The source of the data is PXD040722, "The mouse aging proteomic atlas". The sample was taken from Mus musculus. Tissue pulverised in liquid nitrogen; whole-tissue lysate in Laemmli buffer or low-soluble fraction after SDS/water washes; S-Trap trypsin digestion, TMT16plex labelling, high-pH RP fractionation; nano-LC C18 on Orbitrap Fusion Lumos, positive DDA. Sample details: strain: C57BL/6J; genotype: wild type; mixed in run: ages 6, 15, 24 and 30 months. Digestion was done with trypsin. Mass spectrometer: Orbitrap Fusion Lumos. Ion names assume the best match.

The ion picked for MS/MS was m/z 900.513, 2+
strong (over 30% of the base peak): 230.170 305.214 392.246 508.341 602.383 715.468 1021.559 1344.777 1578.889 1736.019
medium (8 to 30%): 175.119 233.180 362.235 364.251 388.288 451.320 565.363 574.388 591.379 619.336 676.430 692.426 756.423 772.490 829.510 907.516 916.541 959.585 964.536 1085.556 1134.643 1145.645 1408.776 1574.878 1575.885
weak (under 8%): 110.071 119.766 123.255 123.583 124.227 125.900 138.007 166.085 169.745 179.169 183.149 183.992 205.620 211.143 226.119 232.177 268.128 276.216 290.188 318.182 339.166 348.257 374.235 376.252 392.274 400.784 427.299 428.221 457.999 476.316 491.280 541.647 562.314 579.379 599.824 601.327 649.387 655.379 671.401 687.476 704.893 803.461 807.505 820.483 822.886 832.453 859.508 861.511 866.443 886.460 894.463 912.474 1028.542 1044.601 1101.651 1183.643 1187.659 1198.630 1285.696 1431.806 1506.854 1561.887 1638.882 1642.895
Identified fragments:
- y1 +K(tmtpro), 451.320
- y2 +G, 508.341
- y3 +M(ox), 655.379
- y4 +T, 756.423
- y7 +GSQ, 1028.542
- y8 +G, 1085.556
- y9(2+) +L, 599.824
- y11 +PL, 1408.776
- y11(2+), 704.893
- b1 +(tmtpro)-S, 392.246
- b3 +PL, 602.383
- b4 +L, 715.468
- b5 +G, 772.490
- b6 +G, 829.510
- b7 +S, 916.541
- b8 +Q, 1044.601
- b9 +T, 1145.645
- y3-CH4SO, 591.379
- y4-CH4SO, 692.426
- y5-CH4SO, 820.483
- y6-CH4SO, 907.516
- y7-CH4SO, 964.536
- y8-CH4SO, 1021.559
- y9-CH4SO, 1134.643
- y11-CH4SO, 1344.777
- a1, 364.251
- a3, 574.388
- a4, 687.476
- cleaved tag, 305.214
Candidate: (tmtpro)-SPLLGGSQTM(ox)GK(tmtpro)
ID confidence: 99%
Mods: a TMTpro tag on the N-terminus, oxidation on M10 and a TMTpro tag on K12
Explained intensity: 51%
Backbone bonds with an ion: 10 of 11
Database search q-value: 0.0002
Organism: Mus musculus
Precursor neutral mass: 1799.011 Da
Stretches of unproven order: P2-L3